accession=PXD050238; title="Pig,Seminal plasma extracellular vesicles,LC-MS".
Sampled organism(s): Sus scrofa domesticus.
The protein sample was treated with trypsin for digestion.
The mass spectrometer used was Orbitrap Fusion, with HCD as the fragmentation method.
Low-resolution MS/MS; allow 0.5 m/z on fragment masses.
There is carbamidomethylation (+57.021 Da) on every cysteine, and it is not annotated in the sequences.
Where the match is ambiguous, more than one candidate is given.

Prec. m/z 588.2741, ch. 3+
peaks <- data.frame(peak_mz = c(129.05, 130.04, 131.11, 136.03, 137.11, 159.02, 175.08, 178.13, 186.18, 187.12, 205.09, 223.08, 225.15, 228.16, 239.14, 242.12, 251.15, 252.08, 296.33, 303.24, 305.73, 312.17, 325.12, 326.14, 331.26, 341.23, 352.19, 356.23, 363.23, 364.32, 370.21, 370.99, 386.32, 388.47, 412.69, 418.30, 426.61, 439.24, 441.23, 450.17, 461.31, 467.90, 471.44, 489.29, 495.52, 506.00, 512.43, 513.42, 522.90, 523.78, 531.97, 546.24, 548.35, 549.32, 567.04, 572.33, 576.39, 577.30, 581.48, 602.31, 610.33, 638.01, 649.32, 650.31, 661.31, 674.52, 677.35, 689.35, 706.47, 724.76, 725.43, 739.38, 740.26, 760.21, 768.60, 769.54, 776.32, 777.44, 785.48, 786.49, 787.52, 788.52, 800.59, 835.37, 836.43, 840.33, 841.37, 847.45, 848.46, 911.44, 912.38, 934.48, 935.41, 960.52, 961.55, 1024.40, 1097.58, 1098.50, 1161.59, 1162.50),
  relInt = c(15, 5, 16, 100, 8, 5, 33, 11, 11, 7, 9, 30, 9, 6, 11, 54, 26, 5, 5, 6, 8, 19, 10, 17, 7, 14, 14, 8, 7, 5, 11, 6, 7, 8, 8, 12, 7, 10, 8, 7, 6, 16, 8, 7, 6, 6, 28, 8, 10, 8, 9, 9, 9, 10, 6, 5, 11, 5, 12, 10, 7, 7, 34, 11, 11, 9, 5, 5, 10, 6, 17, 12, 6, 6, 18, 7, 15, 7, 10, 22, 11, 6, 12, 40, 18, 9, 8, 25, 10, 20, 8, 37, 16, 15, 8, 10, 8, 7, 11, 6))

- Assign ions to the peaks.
  - 175.08: y(1) +R
- 303.24: y(2) +K
- 610.33: y(4) +CM[Oxidation]
- 305.73: y(4) 2+
- 725.43: y(5) +D
- 363.23: y(5) 2+
- 840.33: y(6) +D
- 911.44: y(7) +A
- 1024.40: y(8) +L
- 1161.59: y(9) +H
- 581.48: y(9) 2+
- 638.01: y(10) 2+ +L
- 706.47: y(11) 2+ +H
- 800.59: y(13) 2+ +ST
- 251.15: b(2) +YS
- 352.19: b(3) +T
- 489.29: b(4) +H
- 602.31: b(5) +L
- 739.38: b(6) +H
- 370.21: b(6) 2+
- 223.08: a(2)
- 136.03: imm(Y)
- 740.26: b(6) 13C
- 912.38: y(7) 13C
- 1162.50: y(9) 13C

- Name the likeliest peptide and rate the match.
  YSTHLHLADDCM[Oxidation]KR 0.99

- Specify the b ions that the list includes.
  b2, b3, b4, b5 and b6.

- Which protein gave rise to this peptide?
  Syntaxin-binding protein 1 (A0A480K7E6), residues 358 to 371; it is shared, with other genes numbering 2.

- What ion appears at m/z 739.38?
  The signal at m/z 739.38 corresponds to b(6), namely the first 6 residues (YSTHLH), charge 1+.

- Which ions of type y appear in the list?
  y1, y2, y4, y5, y6, y7, y8, y9, y10, y11 and y13.